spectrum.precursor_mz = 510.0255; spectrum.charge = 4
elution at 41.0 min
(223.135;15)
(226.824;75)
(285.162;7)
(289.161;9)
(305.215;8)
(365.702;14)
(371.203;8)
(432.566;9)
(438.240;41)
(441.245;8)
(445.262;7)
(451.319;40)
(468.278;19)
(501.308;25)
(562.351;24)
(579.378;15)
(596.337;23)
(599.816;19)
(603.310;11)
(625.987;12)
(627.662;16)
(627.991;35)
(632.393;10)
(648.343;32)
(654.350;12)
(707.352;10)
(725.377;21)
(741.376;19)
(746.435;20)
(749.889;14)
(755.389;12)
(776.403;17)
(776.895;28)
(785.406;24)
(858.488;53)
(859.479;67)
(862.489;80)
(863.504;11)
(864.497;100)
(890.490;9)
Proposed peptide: (tmtpro)-YAGEPTRVEIGDRNR - near certain
Modifications: a TMTpro tag on the N-terminus | Monoisotopic mass: 2036.0724 Da | Matched intensity: 33% | Order taken from the database: P5-E9, I10-D12, N14-R15
Ions assigned: {"289.161": "y2", "445.262": "y3", "223.135": "y3 2+", "365.702": "y6 2+", "438.240": "y11 3+", "749.889": "y13 2+", "785.406": "y14 2+", "468.278": "b1", "596.337": "b3", "725.377": "b4", "654.350": "b9 2+", "599.816": "y10-NH3 2+", "648.343": "y11-NH3 2+", "741.376": "y13-NH3 2+", "776.403": "y14-H2O 2+", "776.895": "y14-NH3 2+", "305.215": "whole tag"}

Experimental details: The protease here was trypsin. Which instrument? Orbitrap Fusion Lumos.